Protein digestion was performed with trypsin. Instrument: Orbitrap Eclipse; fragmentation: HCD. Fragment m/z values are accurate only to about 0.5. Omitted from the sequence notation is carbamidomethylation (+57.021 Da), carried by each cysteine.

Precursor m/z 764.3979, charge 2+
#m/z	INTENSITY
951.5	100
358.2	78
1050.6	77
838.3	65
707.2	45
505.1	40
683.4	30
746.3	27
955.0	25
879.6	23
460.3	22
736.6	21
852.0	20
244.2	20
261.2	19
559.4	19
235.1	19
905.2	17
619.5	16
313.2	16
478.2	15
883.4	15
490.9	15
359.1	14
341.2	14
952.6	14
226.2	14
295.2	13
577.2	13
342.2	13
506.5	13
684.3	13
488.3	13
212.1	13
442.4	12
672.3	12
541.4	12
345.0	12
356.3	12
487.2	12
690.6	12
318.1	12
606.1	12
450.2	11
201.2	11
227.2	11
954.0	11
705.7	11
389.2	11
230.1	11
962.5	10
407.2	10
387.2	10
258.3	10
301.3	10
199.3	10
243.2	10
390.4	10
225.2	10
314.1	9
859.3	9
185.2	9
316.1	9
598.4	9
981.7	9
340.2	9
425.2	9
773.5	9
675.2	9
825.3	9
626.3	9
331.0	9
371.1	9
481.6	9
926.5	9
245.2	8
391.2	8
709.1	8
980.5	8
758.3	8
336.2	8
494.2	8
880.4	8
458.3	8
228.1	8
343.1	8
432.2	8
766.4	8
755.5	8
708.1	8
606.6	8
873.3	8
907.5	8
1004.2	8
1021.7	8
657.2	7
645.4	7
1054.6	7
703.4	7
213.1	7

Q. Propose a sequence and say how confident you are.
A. {"AATSFVLMTTFPNK": 0.99}

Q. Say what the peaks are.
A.
ion	m/z
y8	951.5
y3	358.2
y9	1050.6
y7	838.3
y6	707.2
y4	505.1
b5-18	460.3
b3	244.2
y2	261.2
b4-18	313.2
b5	478.2
y3 M+1	359.1
y3-17	341.2
y8 M+1	952.6
b3-18	226.2
b6	577.2
y4-17	488.3
b7-18	672.3
a5	450.2
y2-18	243.2
y3-18	340.2
prec-18^2+	755.5
y6 M+1	708.1

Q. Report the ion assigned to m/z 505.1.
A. m/z 505.1: y4, the last 4 residues (FPNK), charge 1+.

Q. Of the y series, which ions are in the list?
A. y2, y3, y4, y6, y7, y8 and y9.

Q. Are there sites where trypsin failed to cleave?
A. It has none.